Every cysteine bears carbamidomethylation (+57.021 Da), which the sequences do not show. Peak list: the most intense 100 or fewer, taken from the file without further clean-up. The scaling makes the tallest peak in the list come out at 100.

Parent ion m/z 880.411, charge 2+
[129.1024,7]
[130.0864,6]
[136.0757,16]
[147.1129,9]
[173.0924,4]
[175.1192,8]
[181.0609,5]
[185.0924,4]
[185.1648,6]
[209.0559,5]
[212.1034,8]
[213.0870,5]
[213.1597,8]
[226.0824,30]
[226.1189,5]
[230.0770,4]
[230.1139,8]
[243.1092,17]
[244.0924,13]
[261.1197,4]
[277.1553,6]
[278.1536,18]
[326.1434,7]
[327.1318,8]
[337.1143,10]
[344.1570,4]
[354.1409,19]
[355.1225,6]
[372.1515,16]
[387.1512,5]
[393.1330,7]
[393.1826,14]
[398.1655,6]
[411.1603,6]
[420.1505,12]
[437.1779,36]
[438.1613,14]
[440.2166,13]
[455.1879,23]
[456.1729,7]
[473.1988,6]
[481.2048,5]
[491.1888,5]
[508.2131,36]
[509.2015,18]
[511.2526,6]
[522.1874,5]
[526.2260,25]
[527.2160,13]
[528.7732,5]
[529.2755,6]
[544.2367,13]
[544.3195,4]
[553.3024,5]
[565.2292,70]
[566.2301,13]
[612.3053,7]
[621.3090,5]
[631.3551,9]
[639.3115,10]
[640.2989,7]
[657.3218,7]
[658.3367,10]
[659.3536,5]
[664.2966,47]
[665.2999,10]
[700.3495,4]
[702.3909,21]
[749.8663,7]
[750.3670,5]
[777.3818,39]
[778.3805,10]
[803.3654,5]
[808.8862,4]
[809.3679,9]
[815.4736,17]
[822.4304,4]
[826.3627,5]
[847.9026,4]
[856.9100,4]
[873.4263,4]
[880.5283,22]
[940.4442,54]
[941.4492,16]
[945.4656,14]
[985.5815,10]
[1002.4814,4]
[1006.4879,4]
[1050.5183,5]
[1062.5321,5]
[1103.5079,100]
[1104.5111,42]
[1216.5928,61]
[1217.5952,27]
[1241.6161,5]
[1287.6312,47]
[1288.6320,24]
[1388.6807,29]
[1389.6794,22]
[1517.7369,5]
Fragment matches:
* 147.1129 = y1 +K
* 278.1536 = y2 +M
* 393.1826 = y3 +D
* 508.2131 = y4 +D
* 565.2292 = y5 +G
* 664.2966 = y6 +V
* 777.3818 = y7 +L
* 940.4442 = y8 +Y
* 1103.5079 = y9 +Y
* 1216.5928 = y10 +I
* 1287.6312 = y11 +A
* 1388.6807 = y12 +T
* 244.0924 = b2 +EN
* 372.1515 = b3 +Q
* 473.1988 = b4 +T
* 544.2367 = b5 +A
* 657.3218 = b6 +I
* 129.1024 = y1-18
* 130.0864 = y1-17
* 749.8663 = y13-18^2
* 226.0824 = b2-18
* 354.1409 = b3-18
* 355.1225 = b3-17
* 455.1879 = b4-18
* 456.1729 = b4-17
* 526.2260 = b5-18
* 639.3115 = b6-18
* 640.2989 = b6-17
* 803.3654 = b7-17
* 344.1570 = a3
* 173.0924 = internal TA
* 185.1648 = internal LV-28
* 212.1034 = internal QT-18
* 213.1597 = internal LV
* 230.1139 = internal QT
* 243.1092 = internal NQ
* 277.1553 = internal IY
* 327.1318 = internal YY
* 387.1512 = internal VGDD
* 440.2166 = internal IYY
* 511.2526 = internal AIYY
* 553.3024 = internal IYYL
* 136.0757 = imm Y
* 566.2301 = y5 M+1
* 665.2999 = y6 M+1
* 750.3670 = y13-18^2 M+1
* 778.3805 = y7 M+1
* 941.4492 = y8 M+1
* 1104.5111 = y9 M+1
* 1217.5952 = y10 M+1
* 1288.6320 = y11 M+1
* 1389.6794 = y12 M+1
Putative peptide: ENQTAIYYLVGDDMK
Assignment confidence: 0.99
PTMs: none
Calculated monoisotopic mass: 1758.8135 Da
Intensity explained: 72%
Backbone bonds with an ion: 13 of 14
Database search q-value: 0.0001
Observed mass: 1758.807 Da
Residues the ladder does not order: E1-N2

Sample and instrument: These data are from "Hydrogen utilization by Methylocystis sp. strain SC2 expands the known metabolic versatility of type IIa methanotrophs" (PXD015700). The sample derives from Methylocystis hydrogenophila. Peptides were generated by digestion with trypsin. Instrument used: Q Exactive.